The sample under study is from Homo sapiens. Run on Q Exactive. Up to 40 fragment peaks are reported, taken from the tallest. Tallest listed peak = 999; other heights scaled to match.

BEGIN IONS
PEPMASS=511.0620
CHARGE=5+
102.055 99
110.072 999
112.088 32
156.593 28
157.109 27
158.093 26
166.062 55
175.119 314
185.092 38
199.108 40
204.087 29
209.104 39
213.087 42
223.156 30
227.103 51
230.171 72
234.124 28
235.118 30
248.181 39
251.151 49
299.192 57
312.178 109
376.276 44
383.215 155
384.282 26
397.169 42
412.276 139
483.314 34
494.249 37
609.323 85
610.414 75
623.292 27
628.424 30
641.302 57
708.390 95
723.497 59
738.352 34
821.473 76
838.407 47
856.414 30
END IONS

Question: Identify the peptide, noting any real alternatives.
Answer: [+229.1629]-S[+79.9663]IVVIHPDTGRELSPEEAHR
Certainty: secure, 99%

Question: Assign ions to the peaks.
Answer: 102.055 E immonium | 110.072 H immonium | 112.088 R-NH3 immonium | 156.593 y2 2+ | 157.109 y1-H2O | 158.093 y1-NH3 | 175.119 y1 | 185.092 internal SP | 199.108 internal PE-CO | 209.104 internal AH | 213.087 internal PD | 223.156 internal IH-CO | 227.103 internal PE | 230.171 whole tag | 235.118 internal HP | 251.151 internal IH | 312.178 y2 | 383.215 y3 | 397.169 b1 | 412.276 b2-H3PO4 | 494.249 y4-H2O | 609.323 b3 | 610.414 b4-H3PO4 | 623.292 y5-H2O | 641.302 y5 | 708.390 b4 | 723.497 b5-H3PO4 | 738.352 y6 | 821.473 b5

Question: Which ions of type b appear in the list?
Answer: b1, b3, b4 and b5.

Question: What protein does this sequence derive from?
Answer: Periplakin (PPL, O60437), residues 1657 to 1676.